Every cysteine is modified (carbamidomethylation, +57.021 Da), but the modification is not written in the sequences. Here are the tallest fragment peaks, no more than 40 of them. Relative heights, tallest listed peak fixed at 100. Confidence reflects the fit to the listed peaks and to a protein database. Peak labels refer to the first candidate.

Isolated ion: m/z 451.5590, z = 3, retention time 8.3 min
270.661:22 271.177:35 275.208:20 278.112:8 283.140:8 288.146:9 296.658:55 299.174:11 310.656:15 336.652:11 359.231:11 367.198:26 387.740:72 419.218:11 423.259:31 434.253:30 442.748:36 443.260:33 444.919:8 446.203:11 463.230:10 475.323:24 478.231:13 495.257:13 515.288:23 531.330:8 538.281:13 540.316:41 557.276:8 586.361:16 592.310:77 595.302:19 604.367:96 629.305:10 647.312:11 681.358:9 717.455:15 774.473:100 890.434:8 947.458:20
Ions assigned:
m/z 592.310: y5+
m/z 296.658: y5++
m/z 367.198: y3+
m/z 947.458: y9+
m/z 595.302: y11++
m/z 495.257: y4+
m/z 478.231: y4-NH3+
m/z 538.281: y10++
m/z 446.203: b4-NH3+
m/z 647.312: b6+
m/z 463.230: b4+
m/z 629.305: b6-H2O+
m/z 288.146: y5-NH3++
m/z 890.434: y8+
m/z 278.112: b2+
m/z 283.140: internal PQG
Peptide: YNKGPSNPQGYK [almost certain, 99%]
Calculated mass: 1351.6521 Da
Explained intensity: 31%
Order not shown by the fragments: P5-S6, G10-K12

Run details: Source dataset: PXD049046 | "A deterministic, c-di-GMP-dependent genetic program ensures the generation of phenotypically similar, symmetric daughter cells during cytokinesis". Sample from Myxococcus xanthus. Recorded for this sample: material: cells; treatment: biotin 100 µM and cephalexin 35 µg/ml; time: 4 h; medium: 1% CTT liquid medium; extract: streptavidin enrichment of biotinylated proteins, on-bead tryptic digest. Digested with trypsin. MS2 spectra: HCD, acquired on Orbitrap Exploris 480.